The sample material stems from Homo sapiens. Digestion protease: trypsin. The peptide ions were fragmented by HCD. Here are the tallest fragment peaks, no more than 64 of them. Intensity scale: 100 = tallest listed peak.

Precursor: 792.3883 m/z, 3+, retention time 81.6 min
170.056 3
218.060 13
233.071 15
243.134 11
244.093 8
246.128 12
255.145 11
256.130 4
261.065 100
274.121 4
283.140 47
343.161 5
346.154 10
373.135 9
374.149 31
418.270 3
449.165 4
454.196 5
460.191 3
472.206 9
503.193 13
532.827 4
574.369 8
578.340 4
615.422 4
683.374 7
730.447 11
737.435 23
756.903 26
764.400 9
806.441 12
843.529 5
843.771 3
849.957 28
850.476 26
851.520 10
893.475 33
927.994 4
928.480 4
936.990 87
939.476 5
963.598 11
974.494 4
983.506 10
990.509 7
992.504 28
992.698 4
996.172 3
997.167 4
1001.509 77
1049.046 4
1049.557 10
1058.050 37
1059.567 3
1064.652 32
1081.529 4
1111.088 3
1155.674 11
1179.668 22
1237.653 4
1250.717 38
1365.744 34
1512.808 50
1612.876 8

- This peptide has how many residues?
  21 residues in total.

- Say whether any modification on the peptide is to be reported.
  Yes, it bears carbamylation on the N-terminus and carbamidomethylation on C2.

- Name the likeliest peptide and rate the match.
  (+43.01)-GC(+57.02)IESSSVFDADTLLYRGTLK
ID confidence: 99%
Also possible: n/a

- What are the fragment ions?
  a2 at 233.07 | int(IE) at 243.13 | int(C(+57.02)I-CO) at 246.13 | b2 at 261.07 | int(C(+57.02)I) at 274.12 | a3 at 346.15 | b3 at 374.15 | y4 at 418.27 | int(FDAD) at 449.17 | b4 at 503.19 | y9²⁺ at 532.83 | y5 at 574.37 | y12²⁺ at 683.37 | y6 at 737.44 | y13²⁺ at 756.90 | y14²⁺ at 806.44 | y15²⁺ at 849.96 | y16²⁺ at 893.48 | y17-H2O²⁺ at 927.99 | y17-NH3²⁺ at 928.48 | y17²⁺ at 936.99 | y8 at 963.60 | y18-H2O²⁺ at 992.50 | y18²⁺ at 1001.51 | y19-H2O²⁺ at 1049.05 | y19²⁺ at 1058.05 | y9 at 1064.65 | y10 at 1179.67 | y11 at 1250.72 | y12 at 1365.74 | y13 at 1512.81